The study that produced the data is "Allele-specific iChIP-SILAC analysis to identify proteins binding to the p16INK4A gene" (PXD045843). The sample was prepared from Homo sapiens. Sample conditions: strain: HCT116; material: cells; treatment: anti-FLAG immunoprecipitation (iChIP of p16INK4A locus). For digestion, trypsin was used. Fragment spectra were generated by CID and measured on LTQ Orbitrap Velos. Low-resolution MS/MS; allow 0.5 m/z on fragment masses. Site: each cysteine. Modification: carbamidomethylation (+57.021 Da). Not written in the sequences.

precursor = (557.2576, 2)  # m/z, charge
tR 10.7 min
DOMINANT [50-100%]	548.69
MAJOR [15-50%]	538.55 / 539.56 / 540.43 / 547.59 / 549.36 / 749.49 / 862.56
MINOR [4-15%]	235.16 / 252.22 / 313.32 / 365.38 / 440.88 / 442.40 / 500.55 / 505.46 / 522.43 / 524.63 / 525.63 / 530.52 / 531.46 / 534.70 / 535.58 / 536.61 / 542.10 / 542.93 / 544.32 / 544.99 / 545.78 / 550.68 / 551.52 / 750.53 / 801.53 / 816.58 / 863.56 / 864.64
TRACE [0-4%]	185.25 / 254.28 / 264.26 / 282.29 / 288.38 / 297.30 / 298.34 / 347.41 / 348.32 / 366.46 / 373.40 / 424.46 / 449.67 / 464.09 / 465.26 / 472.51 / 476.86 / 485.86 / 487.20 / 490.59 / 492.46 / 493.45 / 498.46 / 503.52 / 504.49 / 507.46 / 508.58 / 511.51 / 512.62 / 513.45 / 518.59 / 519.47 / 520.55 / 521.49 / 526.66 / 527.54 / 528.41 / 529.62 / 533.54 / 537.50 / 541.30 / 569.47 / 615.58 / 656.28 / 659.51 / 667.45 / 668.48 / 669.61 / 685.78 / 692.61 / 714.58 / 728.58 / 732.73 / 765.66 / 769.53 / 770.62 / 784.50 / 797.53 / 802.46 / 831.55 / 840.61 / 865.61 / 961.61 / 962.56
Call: NHLGSYECK(+6.02) (99%)
PTMs: a heavy SILAC label on K9; Error: -0.9 ppm; Cleavages seen: 6 of 8; Source protein: Splicing factor 3A subunit 2 (SF3A2, Q15428); Location: 49-57; Species: Homo sapiens; Residues whose order the peaks leave open: G4-Y6
Peaks accounted for:
235.16: b(2)-NH3
252.22: b(2)
313.32: y(2)
348.32: b(3)-NH3
365.38: b(3)
366.46: b(3) M+1
442.40: y(3)
500.55: y(8)++
548.69: prec-H2O++
749.49: y(6)
750.53: y(6) M+1
784.50: b(7)-NH3
801.53: b(7)
802.46: b(7) M+1
862.56: y(7)
863.56: y(7) M+1
961.61: b(8)